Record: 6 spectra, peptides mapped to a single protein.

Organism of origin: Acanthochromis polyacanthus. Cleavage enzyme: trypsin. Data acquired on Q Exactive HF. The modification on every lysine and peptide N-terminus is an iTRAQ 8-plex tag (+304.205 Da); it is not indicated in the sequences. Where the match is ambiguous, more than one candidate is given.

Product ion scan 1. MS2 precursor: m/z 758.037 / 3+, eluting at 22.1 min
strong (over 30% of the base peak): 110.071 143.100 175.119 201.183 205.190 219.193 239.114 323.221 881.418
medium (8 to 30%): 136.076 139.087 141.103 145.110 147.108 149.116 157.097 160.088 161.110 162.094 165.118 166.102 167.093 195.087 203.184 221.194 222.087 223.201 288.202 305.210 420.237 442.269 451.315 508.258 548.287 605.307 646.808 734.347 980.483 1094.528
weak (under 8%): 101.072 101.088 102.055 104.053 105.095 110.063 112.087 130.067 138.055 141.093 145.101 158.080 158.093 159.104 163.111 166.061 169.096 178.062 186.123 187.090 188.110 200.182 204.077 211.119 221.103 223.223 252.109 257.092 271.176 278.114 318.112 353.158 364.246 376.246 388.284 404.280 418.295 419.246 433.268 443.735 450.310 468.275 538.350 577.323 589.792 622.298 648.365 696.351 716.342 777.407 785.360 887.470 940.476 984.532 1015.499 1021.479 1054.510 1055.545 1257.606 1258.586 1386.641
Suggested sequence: THNSAAEYNVFEGMELR (high, 98%)
Peak labels: imm. E 102.055, imm. M 104.053, imm. H 110.071, imm. R-NH3 112.087, imm. Y 136.076, y(1)-NH3 158.093, y(1) 175.119, y(2)-NH3 271.176, y(2) 288.202, whole tag 305.210, EGM internal 318.112, b(6)^2+ 443.735, b(7)^2+ 508.258, y(4) 548.287, b(8)^2+ 589.792, y(5) 605.307, b(9)^2+ 646.808, b(10)^2+ 696.351, y(6)-H2O 716.342, y(6) 734.347, y(7) 881.418, y(8) 980.483, b(7) 1015.499, y(9) 1094.528, y(10) 1257.606, y(11) 1386.641

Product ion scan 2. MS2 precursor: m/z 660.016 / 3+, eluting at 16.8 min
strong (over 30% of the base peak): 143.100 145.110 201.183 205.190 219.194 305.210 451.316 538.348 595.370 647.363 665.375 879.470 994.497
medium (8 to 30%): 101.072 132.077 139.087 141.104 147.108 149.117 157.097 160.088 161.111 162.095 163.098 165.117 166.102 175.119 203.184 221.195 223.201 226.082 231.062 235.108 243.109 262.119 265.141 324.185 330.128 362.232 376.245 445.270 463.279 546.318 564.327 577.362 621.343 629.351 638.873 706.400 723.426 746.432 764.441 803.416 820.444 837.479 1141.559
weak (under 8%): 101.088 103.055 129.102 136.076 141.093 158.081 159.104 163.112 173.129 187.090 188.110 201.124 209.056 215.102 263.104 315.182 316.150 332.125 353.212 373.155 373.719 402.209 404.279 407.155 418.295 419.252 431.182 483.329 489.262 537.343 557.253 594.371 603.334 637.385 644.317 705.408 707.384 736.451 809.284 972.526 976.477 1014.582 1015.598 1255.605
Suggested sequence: GTTTVDDFNQGSK (high, 99%)
Peak labels: imm. Q 101.072, whole tag 305.210, TVD internal 316.150, VDD internal 330.128, y(4)-H2O^2+ 353.212, b(1) 362.232, b(2)-H2O 445.270, y(1) 451.316, b(2) 463.279, y(2) 538.348, b(3)-H2O 546.318, b(3) 564.327, y(3)-H2O 577.362, y(3) 595.370, b(4)-H2O 647.363, b(4) 665.375, y(4)-NH3 706.400, y(4) 723.426, a(5) 736.451, b(5)-H2O 746.432, b(5) 764.441, y(5)-NH3 820.444, b(6) 879.470, b(7)-H2O 976.477, b(7) 994.497, b(8) 1141.559, b(9) 1255.605

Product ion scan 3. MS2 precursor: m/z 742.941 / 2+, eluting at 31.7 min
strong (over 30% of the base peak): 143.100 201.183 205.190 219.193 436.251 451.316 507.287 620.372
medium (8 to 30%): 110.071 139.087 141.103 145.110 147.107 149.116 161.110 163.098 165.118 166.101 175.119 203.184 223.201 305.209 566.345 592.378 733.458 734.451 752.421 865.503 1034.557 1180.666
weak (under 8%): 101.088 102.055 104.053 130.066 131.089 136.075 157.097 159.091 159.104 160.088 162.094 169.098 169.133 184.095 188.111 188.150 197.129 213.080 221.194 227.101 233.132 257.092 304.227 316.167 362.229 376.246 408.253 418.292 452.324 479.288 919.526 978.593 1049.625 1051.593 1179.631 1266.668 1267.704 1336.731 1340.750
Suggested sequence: MALIWDK (high, 99%)
Peak labels: imm. M 104.053, imm. W 159.091, whole tag 305.209, a(1) 408.253, b(1) 436.251, y(1) 451.316, a(2) 479.288, b(2) 507.287, y(2) 566.345, a(3) 592.378, b(3) 620.372, b(4) 733.458, y(3) 752.421, y(4) 865.503, b(5) 919.526, y(5) 978.593, b(6) 1034.557, y(6) 1049.625

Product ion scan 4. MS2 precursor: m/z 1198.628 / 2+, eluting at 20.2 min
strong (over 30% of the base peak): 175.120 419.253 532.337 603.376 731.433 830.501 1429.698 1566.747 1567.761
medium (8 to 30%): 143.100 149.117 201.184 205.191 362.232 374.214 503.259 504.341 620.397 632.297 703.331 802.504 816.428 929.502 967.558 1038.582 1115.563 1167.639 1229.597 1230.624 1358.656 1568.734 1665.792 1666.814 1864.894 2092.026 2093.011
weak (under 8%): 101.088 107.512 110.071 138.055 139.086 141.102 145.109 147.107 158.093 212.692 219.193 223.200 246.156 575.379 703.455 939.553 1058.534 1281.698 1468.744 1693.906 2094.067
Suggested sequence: GGIAQVHAENGEIIAEEQAR (high, 99%)
Peak labels: imm. H 110.071, y(1)-NH3 158.093, y(1) 175.120, y(2) 246.156, b(1) 362.232, y(3) 374.214, b(2) 419.253, y(4) 503.259, a(3) 504.341, b(3) 532.337, a(4) 575.379, b(4) 603.376, y(5) 632.297, y(6) 703.331, b(5) 731.433, a(6) 802.504, y(7) 816.428, b(6) 830.501, y(8) 929.502, b(7) 967.558, b(8) 1038.582, y(9) 1058.534, y(10) 1115.563, b(9) 1167.639, y(11) 1229.597, b(10) 1281.698, y(12) 1358.656, y(13) 1429.698, y(14) 1566.747, y(14) iso1 1567.761, y(15) 1665.792, b(14) 1693.906, y(17) 1864.894

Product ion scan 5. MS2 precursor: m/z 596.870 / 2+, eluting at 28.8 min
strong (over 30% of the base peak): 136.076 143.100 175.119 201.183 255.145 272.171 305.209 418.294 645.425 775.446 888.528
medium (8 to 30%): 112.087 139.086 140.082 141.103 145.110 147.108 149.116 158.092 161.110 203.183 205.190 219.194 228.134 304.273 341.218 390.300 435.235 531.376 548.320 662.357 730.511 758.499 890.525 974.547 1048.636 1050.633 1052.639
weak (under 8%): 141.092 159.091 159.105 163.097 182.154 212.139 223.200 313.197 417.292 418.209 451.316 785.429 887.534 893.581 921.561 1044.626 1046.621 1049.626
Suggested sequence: ILNLYPR (high, 99%)
Peak labels: imm. R-NH3 112.087, imm. Y 136.076, y(1)-NH3 158.092, y(1) 175.119, LN internal 228.134, y(2)-NH3 255.145, y(2) 272.171, whole tag 305.209, LNL internal 341.218, a(1) 390.300, y(3)-NH3 418.209, b(1) 418.294, y(3) 435.235, b(2) 531.376, y(4) 548.320, b(3) 645.425, y(5) 662.357, a(4) 730.511, b(4) 758.499, y(6) 775.446, b(5) 921.561

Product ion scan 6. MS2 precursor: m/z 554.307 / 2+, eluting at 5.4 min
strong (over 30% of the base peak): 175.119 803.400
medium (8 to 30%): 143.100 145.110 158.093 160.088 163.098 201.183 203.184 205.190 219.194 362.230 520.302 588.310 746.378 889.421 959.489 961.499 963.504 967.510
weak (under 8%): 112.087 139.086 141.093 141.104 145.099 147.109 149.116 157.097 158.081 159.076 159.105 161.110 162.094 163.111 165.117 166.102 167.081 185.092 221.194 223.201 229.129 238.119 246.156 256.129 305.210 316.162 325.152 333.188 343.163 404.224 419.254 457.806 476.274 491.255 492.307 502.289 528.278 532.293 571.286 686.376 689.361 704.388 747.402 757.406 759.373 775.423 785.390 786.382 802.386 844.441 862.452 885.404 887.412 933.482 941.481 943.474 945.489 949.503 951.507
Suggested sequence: GGTPSASAR (high, 99%)
Peak labels: imm. R-NH3 112.087, y(1)-NH3 158.093, y(1) 175.119, y(2)-NH3 229.129, GTP-H2O internal 238.119, y(2) 246.156, GTP internal 256.129, whole tag 305.210, y(3)-NH3 316.162, y(3) 333.188, GTPS internal 343.163, b(1) 362.230, y(4) 404.224, b(2) 419.254, y(5) 491.255, a(3) 492.307, b(3)-H2O 502.289, b(3) 520.302, y(6)-NH3 571.286, y(6) 588.310, b(5)-H2O 686.376, y(7) 689.361, b(5) 704.388, y(8) 746.378, b(6)-H2O 757.406, b(6) 775.423, b(7)-H2O 844.441, b(7) 862.452, b(8) 933.482

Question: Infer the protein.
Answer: Dihydropyrimidinase like 3 (A0A3Q1GHY4).

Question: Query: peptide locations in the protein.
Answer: GTTTVDDFNQGSK (82-94), GGIAQVHAENGEIIAEEQAR (192-211), MALIWDK (362-368), ILNLYPR (391-397), THNSAAEYNVFEGMELR (424-440), GGTPSASAR (511-519).

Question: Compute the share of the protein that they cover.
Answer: 73 of its 575 residues (13%).